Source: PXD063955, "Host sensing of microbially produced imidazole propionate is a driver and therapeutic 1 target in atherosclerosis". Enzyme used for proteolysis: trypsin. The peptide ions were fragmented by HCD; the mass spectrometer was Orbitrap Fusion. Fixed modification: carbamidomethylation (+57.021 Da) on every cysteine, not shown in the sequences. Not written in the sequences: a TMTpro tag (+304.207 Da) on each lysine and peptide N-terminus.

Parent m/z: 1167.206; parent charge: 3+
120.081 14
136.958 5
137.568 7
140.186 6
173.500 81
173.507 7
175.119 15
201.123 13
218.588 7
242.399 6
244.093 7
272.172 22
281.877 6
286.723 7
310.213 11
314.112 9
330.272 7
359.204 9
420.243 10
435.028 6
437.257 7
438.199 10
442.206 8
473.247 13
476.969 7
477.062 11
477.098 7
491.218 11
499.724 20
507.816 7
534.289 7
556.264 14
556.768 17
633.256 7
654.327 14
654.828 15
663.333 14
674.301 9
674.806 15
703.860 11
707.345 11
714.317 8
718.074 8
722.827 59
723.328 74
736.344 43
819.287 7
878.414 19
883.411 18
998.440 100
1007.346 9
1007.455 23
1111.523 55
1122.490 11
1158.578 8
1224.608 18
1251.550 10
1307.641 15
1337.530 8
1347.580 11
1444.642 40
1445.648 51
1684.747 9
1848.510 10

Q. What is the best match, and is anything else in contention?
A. DNSDFDLLTVSETANEPPQDEGNSFNSPR - 99%

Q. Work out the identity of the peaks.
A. 120.081 immonium F, 175.119 y1, 201.123 int TV, 244.093 int NE, 272.172 y2, 359.204 y3, 420.243 b1, 438.199 int NEPP, 473.247 y4, 491.218 int DFDL, 534.289 b2, 674.301 y12^2, 707.345 y6, 714.317 y13-17^2, 722.827 y13^2, 723.328 y13^2 isotope, 736.344 b4, 878.414 y8, 883.411 b5, 998.440 b6, 1007.455 y9, 1111.523 b7, 1122.490 y10, 1224.608 b8, 1307.641 b9-18, 1444.642 y13, 1445.648 y13 isotope

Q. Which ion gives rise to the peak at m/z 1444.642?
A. For m/z 1444.642, the assignment is y13: the last 13 residues (PPQDEGNSFNSPR), charge 1+.

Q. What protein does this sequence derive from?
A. Eukaryotic translation initiation factor 3 subunit D (Eif3d, O70194), residues 282 to 310.

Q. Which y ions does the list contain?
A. y1, y2, y3, y4, y6, y8, y9, y10, y12 and y13.